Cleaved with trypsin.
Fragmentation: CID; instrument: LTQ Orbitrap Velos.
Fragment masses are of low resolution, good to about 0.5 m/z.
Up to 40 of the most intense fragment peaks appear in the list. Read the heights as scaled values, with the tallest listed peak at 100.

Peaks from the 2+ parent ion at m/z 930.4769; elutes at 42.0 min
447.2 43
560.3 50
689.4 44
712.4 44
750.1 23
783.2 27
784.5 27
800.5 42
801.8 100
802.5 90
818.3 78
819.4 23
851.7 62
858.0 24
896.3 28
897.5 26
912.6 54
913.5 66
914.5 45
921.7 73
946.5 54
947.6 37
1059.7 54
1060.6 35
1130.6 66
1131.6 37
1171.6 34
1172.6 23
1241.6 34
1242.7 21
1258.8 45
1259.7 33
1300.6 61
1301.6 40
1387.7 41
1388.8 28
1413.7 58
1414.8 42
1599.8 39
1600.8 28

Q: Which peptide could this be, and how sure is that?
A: ASVSQEQALKEELWNK
Certainty: very high
Competing matches: none found

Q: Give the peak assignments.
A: 447.2 is y3 | 560.3 is y4 | 689.4 is y5 | 712.4 is b7-18 | 784.5 is b8-17 | 800.5 is b14^2 | 818.3 is y6 | 819.4 is y6 13C | 851.7 is y14^2 | 896.3 is b9-18 | 921.7 is parent-18^2 | 946.5 is y7 | 947.6 is y7 13C | 1059.7 is y8 | 1060.6 is y8 13C | 1130.6 is y9 | 1131.6 is y9 13C | 1171.6 is b11 | 1172.6 is b11 13C | 1258.8 is y10 | 1259.7 is y10 13C | 1300.6 is b12 | 1301.6 is b12 13C | 1387.7 is y11 | 1388.8 is y11 13C | 1413.7 is b13 | 1414.8 is b13 13C | 1599.8 is b14 | 1600.8 is b14 13C